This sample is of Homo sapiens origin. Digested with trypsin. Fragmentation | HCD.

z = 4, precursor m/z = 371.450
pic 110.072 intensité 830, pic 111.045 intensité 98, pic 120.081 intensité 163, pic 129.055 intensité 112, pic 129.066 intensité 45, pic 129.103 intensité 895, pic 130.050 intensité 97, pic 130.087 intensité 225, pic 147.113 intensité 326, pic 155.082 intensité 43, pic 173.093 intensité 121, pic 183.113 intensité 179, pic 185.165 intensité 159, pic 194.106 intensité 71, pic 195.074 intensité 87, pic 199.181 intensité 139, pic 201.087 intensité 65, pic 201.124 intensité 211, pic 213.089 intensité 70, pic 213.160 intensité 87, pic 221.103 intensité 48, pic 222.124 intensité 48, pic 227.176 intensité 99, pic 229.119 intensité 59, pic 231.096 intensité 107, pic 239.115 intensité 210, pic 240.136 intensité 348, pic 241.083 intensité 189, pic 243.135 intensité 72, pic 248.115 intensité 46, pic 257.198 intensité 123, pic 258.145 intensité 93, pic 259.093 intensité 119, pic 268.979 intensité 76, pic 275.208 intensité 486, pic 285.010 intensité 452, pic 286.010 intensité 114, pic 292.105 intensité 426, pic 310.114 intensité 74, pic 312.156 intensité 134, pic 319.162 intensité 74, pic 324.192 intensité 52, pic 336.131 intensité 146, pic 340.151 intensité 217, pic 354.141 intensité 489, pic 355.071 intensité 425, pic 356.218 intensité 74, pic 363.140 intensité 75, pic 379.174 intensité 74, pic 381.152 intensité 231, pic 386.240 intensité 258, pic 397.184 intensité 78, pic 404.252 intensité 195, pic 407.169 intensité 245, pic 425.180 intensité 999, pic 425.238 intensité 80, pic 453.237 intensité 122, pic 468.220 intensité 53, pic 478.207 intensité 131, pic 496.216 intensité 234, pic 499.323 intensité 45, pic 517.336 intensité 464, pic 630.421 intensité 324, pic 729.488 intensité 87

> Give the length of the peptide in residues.
Number of residues: 13.

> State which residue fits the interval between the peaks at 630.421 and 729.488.
It works out to 99.067, which fits valine (V) (residue mass 99.068).

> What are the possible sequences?
  HTDAAEEVLLEKK	very high, 99%

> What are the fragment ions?
147.11 -> y1 | 275.21 -> y2 | 404.25 -> y3 | 517.34 -> y4 | 630.42 -> y5 | 729.49 -> y6 | 239.12 -> b2 | 354.14 -> b3 | 425.18 -> b4 | 496.22 -> b5 | 129.10 -> y1-H2O | 130.09 -> y1-NH3 | 257.20 -> y2-H2O | 386.24 -> y3-H2O | 499.32 -> y4-H2O | 221.10 -> b2-H2O | 336.13 -> b3-H2O | 407.17 -> b4-H2O | 478.21 -> b5-H2O | 397.18 -> a4 | 468.22 -> a5 | 173.09 -> AE-CO internal | 185.17 -> VL-CO internal | 199.18 -> LL-CO internal | 201.09 -> AE internal | 201.12 -> EV-CO internal | 213.16 -> VL internal | 227.18 -> LL internal | 229.12 -> EV internal | 240.14 -> EK-H2O internal | 241.08 -> EE-H2O internal | 243.14 -> LE internal | 258.15 -> EK internal | 259.09 -> EE internal | 356.22 -> LLE internal | 110.07 -> imm H

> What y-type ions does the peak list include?
y1, y2, y3, y4, y5 and y6.

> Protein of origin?
3-hydroxyisobutyryl-CoA hydrolase, mitochondrial (HIBCH, Q6NVY1), residues 31 to 43.

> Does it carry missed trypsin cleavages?
Total missed: 1 (after K12).

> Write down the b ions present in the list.
b2, b3, b4 and b5.